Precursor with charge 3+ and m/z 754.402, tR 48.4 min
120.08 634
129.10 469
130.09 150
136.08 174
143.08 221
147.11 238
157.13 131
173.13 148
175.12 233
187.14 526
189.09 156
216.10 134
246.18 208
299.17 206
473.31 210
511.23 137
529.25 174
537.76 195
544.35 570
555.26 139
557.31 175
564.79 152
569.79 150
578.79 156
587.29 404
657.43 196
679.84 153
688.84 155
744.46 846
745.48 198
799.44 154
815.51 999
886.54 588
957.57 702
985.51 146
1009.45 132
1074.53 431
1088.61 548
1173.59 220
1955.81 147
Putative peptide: STGETIRSQNVMAAASIANIVK (near certain, 99%)
Mods: none | Calculated mass: 2260.1845 Da | Share of listed intensity explained: 69% | Bonds covered: 12 of 21
Labelled peaks: 147.11 [y1] | 246.18 [y2] | 473.31 [y4] | 544.35 [y5] | 657.43 [y6] | 744.46 [y7] | 815.51 [y8] | 886.54 [y9] | 957.57 [y10] | 1088.61 [y11] | 189.09 [b2] | 1074.53 [b10] | 537.76 [b10^2] | 1173.59 [b11] | 587.29 [b11^2] | 129.10 [y1-H2O] | 130.09 [y1-NH3] | 529.25 [b10-NH3^2] | 578.79 [b11-NH3^2] | 143.08 [internal AA] | 216.10 [internal SQ] | 299.17 [internal IAN]

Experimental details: Taxon: Homo sapiens. The digest was prepared with trypsin. Note that fragmentation was by HCD.